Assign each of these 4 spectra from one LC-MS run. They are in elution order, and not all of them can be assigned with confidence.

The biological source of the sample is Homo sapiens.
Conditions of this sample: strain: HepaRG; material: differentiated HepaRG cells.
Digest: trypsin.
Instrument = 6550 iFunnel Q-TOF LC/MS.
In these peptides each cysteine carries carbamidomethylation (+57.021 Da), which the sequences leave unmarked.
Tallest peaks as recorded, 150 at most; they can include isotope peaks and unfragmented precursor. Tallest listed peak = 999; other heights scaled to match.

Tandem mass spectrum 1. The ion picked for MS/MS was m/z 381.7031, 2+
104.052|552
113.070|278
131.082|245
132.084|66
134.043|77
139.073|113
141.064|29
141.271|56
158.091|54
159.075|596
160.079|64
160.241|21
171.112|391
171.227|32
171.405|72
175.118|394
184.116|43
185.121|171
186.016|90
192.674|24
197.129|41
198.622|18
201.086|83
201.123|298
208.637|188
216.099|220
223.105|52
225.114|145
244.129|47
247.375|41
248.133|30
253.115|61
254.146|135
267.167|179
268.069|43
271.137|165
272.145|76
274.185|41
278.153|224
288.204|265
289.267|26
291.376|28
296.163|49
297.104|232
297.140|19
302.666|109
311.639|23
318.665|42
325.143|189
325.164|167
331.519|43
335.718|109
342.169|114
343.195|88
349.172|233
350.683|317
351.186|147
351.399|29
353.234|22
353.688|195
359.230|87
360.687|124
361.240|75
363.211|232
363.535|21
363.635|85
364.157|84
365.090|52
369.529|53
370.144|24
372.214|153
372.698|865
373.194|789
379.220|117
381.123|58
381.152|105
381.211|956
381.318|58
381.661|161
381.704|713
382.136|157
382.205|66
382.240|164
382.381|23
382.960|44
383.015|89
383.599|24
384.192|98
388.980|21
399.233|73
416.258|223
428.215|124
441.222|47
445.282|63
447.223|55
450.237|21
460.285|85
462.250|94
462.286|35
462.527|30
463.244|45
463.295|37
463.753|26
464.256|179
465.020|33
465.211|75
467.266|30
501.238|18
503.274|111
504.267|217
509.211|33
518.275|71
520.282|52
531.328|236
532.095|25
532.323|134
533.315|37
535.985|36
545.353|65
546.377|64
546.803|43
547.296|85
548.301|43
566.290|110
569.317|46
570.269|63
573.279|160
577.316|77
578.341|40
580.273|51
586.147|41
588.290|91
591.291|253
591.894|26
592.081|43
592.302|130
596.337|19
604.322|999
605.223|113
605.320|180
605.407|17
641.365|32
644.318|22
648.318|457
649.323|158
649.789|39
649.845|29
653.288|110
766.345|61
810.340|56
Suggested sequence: GTGMQIR
Conf.: low, 40%
Measured neutral mass: 761.392 Da
Labelled peaks:
104.052  immonium M
131.082  a2
132.084  a2 isotope
141.064  b2-H2O
158.091  y1-NH3
159.075  b2
160.079  b2 isotope
175.118  y1
216.099  b3
288.204  y2
302.666  y5++
372.698  parent-H2O++
399.233  y3-NH3
416.258  y3
547.296  y4
548.301  y4 isotope
570.269  b6-H2O
588.290  b6
604.322  y5
605.320  y5 isotope

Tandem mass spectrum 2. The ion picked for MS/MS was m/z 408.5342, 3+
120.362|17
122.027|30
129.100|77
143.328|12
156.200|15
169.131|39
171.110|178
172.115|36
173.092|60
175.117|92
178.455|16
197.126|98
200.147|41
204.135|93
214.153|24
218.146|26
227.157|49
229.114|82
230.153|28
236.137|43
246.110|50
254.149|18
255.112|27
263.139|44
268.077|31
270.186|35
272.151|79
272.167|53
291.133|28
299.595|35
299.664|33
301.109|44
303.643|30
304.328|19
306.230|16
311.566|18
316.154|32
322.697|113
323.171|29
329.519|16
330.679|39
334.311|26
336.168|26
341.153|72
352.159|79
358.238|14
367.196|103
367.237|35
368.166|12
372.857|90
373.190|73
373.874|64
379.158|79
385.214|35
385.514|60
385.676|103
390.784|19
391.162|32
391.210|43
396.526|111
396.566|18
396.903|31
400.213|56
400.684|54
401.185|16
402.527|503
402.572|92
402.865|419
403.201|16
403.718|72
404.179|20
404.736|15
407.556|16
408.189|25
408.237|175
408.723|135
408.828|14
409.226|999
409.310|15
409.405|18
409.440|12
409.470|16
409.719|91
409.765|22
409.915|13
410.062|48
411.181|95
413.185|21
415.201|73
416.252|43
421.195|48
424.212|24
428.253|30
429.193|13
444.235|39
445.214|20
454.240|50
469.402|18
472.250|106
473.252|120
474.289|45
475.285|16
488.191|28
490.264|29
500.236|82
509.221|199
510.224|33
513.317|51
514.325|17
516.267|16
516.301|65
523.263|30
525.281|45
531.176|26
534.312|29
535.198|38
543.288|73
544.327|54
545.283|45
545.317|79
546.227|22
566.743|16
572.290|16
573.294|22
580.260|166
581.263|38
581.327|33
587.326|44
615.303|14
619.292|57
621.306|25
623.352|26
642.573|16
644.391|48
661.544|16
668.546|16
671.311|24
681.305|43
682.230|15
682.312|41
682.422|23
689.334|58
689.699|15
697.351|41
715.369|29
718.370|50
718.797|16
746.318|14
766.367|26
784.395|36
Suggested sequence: RLDSATACMAK
Conf.: high, 99%
Modified residues: only the fixed ones; Formula: C48H86N16O17S2; Calculated monoisotopic mass: 1222.5798 Da; Error: +0.8 ppm; Bond coverage: 7 of 10; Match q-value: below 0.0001; Measured neutral mass: 1222.581 Da; Stretches of unproven order: R1-L2, C8-M9, A10-K11
Labelled peaks:
129.100  y1-H2O
218.146  y2
255.112  y4++
263.139  b5-H2O++
270.186  b2
272.151  b5++
341.153  y6++
368.166  y7-NH3++
385.214  b3
402.527  parent-H2O+++
402.865  parent-H2O+++ isotope
403.201  parent-H2O+++ 2nd isotope
411.181  y8-H2O++
429.193  b8-H2O++
454.240  b4-H2O
472.250  b4
509.221  y4
510.224  y4 isotope
525.281  b5-H2O
543.288  b5
580.260  y5
581.263  y5 isotope
681.305  y6
697.351  b7-H2O
715.369  b7

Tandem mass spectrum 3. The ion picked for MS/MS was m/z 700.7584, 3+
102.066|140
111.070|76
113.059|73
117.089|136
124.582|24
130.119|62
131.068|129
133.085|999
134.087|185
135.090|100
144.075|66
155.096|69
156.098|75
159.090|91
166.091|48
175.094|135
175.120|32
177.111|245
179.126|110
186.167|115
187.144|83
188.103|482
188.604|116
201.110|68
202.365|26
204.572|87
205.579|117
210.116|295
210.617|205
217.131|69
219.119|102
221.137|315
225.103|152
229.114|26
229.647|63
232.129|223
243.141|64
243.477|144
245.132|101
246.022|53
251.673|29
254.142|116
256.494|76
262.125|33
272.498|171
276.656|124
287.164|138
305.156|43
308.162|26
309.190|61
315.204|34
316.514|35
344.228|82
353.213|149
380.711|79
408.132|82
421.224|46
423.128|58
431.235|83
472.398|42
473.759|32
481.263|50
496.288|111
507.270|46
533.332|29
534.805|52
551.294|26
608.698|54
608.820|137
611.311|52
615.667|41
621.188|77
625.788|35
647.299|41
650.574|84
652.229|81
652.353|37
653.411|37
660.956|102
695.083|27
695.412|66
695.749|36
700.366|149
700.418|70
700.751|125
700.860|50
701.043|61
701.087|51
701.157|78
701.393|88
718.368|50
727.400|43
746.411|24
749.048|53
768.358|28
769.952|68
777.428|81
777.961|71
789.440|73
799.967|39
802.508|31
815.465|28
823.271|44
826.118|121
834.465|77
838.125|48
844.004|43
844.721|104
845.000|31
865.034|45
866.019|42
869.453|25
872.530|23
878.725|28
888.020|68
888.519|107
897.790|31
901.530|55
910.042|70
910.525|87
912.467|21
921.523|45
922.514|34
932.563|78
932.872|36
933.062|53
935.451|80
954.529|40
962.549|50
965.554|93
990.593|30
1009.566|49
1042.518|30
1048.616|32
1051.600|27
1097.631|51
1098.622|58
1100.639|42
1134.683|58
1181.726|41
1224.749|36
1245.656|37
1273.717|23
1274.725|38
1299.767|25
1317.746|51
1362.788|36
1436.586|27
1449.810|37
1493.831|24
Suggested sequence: no confident match
Measured neutral mass: 2099.253 Da

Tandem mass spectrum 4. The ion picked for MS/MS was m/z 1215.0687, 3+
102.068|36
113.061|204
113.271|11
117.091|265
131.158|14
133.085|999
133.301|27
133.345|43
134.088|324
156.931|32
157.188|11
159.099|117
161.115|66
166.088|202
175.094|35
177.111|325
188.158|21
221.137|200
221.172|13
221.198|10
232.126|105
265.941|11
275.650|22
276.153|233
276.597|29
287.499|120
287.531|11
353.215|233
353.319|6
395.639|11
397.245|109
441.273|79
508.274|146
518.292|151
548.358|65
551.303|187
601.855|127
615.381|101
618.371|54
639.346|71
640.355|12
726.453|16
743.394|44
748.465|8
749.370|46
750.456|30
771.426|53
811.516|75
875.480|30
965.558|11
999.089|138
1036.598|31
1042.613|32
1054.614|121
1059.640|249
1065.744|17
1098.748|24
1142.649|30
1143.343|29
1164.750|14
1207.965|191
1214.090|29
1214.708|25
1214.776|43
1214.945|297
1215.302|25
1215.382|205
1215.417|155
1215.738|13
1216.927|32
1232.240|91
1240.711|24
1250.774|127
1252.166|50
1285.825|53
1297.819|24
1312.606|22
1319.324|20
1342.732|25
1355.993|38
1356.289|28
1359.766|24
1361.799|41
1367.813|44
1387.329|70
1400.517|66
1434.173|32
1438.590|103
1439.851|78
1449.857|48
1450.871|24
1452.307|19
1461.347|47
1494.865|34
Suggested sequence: unassigned
Measured neutral mass: 3642.184 Da